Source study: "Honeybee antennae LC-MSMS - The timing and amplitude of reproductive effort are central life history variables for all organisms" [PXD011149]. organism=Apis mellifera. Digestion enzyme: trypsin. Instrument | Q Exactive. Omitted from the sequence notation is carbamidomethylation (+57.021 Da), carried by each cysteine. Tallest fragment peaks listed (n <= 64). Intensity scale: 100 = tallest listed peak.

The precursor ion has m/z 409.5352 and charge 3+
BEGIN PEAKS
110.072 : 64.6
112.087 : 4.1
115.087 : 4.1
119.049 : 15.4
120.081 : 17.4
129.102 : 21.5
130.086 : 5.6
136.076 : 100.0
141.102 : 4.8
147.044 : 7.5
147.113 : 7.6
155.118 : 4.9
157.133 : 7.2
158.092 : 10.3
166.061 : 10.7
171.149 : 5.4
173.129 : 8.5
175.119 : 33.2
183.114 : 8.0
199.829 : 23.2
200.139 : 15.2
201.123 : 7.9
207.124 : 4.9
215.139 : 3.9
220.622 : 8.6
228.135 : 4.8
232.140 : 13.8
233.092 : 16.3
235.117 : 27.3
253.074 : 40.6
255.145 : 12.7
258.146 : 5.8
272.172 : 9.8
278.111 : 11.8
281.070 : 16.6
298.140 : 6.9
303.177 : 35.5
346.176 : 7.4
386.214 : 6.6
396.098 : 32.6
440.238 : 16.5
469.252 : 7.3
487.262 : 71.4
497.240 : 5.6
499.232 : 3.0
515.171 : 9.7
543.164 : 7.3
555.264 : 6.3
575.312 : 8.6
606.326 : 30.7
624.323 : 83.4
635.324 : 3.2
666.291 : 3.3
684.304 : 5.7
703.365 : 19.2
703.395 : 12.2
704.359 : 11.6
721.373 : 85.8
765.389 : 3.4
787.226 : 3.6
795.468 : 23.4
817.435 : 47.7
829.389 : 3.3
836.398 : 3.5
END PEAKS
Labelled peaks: 175.12 (y1); 272.17 (y2); 386.21 (y3); 487.26 (y4); 624.32 (y5); 721.37 (y6); 836.40 (y7); 278.11 (b2); 158.09 (y1-NH3); 255.15 (y2-NH3); 469.25 (y4-H2O); 703.37 (y6-H2O); 200.14 (internal NI-CO); 207.12 (internal PH-CO); 228.14 (internal NI); 235.12 (internal PH); 110.07 (H immonium); 112.09 (R-NH3 immonium); 136.08 (Y immonium)
Interpretation: YNIDPHTNPR (confidence 99%)
Mods: none | Formula: C53H79N17O17 | Calculated monoisotopic mass: 1225.5840 Da | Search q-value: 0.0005 | Neutral mass: 1225.584 Da | Stretches of unproven order: Y1-N2